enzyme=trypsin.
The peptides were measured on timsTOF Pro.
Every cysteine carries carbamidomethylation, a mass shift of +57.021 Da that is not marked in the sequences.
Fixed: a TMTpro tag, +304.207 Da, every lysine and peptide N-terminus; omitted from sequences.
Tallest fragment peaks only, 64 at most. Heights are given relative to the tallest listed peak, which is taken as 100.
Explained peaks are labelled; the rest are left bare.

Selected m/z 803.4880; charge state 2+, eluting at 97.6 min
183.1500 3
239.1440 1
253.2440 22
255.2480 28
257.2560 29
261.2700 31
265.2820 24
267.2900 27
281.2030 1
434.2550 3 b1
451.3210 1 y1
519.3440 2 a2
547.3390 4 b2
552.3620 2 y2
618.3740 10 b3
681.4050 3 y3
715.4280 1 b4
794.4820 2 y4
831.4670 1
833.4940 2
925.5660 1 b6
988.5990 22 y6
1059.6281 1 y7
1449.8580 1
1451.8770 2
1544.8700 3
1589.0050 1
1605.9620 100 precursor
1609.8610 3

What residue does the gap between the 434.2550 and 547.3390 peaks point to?
A difference of 113.0840 is observed; it matches leucine or isoleucine (L/I), residue mass 113.0841.

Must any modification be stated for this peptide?
No reportable modification.

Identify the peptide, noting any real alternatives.
  EIAPPIETK: high

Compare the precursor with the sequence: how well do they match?
The calculated value is m/z 803.4890, and the resulting error is -1.2 ppm.